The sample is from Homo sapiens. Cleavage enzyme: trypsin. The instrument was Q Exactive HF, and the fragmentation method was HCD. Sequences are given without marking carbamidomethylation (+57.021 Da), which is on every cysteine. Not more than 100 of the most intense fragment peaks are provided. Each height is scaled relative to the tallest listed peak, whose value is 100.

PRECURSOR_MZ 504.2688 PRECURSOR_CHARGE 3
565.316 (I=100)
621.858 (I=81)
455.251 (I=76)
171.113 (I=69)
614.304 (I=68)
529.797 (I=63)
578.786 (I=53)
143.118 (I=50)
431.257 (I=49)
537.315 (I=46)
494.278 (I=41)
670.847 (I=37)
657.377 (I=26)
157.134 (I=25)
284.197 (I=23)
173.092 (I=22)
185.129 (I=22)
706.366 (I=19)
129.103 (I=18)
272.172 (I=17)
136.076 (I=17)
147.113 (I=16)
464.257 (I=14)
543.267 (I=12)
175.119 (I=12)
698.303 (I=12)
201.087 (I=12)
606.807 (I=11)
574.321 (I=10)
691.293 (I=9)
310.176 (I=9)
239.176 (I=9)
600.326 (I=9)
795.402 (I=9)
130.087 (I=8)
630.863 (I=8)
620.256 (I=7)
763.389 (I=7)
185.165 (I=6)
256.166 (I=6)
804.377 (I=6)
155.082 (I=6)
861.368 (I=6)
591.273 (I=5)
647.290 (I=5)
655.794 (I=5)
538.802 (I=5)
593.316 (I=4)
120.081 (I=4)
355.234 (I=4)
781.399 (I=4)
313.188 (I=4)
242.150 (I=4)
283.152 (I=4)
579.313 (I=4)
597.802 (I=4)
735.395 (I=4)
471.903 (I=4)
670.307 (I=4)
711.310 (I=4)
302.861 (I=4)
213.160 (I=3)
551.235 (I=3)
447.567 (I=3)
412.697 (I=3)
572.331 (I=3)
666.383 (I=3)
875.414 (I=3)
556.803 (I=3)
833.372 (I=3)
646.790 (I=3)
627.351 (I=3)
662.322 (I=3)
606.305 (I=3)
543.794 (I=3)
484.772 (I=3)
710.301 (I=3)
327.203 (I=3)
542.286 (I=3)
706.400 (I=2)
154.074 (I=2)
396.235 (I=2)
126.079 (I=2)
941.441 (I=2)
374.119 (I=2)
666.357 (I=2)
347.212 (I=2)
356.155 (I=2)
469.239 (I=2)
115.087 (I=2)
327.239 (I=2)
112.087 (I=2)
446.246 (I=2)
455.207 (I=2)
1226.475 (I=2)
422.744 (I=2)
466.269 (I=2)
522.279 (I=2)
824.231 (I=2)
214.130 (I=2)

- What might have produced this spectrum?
  VALAAGS[Phospho]PARPPPAR 0.99

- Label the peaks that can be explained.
  m/z 175.119: y1
m/z 537.315: y5
m/z 347.212: y6 2+
m/z 431.257: y8 2+
m/z 543.267: y10 2+
m/z 578.786: y11 2+
m/z 614.304: y12 2+
m/z 670.847: y13 2+
m/z 447.567: y13 3+
m/z 706.366: y14 2+
m/z 171.113: b2
m/z 284.197: b3
m/z 355.234: b4
m/z 422.744: y8-NH3 2+
m/z 494.278: y10-H3PO4 2+
m/z 529.797: y11-H3PO4 2+
m/z 565.316: y12-H3PO4 2+
m/z 621.858: y13-H3PO4 2+
m/z 657.377: y14-H3PO4 2+
m/z 143.118: a2
m/z 327.239: a4
m/z 157.134: internal AL-CO
m/z 185.129: internal AL
m/z 256.166: internal ALA
m/z 313.188: internal LAAG
m/z 327.203: internal ALAA
m/z 112.087: Imm-R-NH3